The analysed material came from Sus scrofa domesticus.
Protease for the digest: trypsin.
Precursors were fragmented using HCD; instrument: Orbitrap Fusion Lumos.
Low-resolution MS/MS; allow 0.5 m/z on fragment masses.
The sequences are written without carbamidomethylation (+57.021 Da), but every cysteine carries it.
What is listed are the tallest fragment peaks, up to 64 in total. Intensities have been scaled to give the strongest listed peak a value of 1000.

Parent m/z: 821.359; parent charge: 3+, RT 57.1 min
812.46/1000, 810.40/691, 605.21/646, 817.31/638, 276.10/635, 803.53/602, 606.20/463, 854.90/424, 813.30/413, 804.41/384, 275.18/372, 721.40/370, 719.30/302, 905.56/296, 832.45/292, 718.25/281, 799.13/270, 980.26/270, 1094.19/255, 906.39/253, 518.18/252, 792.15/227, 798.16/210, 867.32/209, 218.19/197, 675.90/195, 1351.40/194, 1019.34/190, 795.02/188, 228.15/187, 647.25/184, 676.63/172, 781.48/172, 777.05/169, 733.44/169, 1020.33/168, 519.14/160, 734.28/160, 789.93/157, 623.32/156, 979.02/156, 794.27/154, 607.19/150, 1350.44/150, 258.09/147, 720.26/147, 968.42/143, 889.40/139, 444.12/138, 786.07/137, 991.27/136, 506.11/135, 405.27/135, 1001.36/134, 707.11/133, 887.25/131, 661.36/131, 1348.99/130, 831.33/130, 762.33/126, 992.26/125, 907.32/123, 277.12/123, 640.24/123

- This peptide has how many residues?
  20 amino acid residues.

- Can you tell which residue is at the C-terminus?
  Histidine, written H.

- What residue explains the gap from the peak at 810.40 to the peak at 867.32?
  It works out to 56.92, which fits glycine (G) (residue mass 57.02).

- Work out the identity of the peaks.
  y3 (444.12), y6 (810.40), y7 (867.32), y11 (1350.44), y11(2+) (675.90), y12(2+) (733.44), y13(2+) (789.93), y15(2+) (905.56), y16(2+) (979.02), y18(2+) (1094.19), b2 (276.10), b3 (405.27), b4 (506.11), b10(2+) (605.21), b2-H2O (258.09)

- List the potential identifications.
  #1 FQETFCALDPCLLGTHQCQH, probability 99%

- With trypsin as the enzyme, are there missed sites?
  The peptide contains none.

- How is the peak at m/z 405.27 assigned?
  The peak at m/z 405.27 is b3: the first 3 residues (FQE), charge 1+.